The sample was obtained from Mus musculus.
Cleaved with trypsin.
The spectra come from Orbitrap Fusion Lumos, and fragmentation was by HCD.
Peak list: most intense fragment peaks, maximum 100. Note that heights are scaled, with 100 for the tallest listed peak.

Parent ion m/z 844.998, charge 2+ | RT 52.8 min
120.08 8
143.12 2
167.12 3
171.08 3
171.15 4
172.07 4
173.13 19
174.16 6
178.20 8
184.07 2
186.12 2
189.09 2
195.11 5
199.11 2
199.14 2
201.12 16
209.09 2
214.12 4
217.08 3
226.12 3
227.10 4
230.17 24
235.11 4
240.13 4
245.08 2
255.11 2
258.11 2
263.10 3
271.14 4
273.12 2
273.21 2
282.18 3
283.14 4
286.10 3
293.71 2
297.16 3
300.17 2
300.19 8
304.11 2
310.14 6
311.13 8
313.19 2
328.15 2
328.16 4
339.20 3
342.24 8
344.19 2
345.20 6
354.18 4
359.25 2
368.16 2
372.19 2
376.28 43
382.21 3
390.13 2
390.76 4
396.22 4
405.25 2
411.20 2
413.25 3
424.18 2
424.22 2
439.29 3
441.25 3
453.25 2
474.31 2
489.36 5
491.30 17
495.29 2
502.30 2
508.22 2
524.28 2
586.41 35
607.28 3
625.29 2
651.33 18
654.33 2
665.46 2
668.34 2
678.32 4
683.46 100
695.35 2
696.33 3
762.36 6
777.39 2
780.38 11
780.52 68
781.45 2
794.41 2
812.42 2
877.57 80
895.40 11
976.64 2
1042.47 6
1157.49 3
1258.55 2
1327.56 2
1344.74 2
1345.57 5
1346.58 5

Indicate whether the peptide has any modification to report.
Yes. What should be reported: a TMT 6/10/11-plex tag on K16.

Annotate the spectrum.
* 376.28 = y1
* 489.36 = y2
* 586.41 = y3
* 683.46 = y4
* 780.52 = y5
* 877.57 = y6
* 976.64 = y7
* 172.07 = b2
* 271.14 = b3
* 328.16 = b4
* 441.25 = b5
* 812.42 = b10
* 359.25 = y1-NH3
* 665.46 = y4-H2O
* 311.13 = b4-NH3
* 424.22 = b5-NH3
* 625.29 = b8-NH3
* 695.35 = b9-H2O
* 696.33 = b9-NH3
* 794.41 = b10-H2O
* 300.17 = a4
* 413.25 = a5
* 167.12 = internal-PP-CO
* 186.12 = internal-NV-CO
* 195.11 = internal-PP
* 214.12 = internal-NV
* 273.12 = internal-GGSA
* 405.25 = internal-PPPI
* 502.30 = internal-PPPPI
* 230.17 = cleaved tag

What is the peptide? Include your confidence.
GNVGIGGSAVPPPPIK(tmt)
Chance of being right: 99%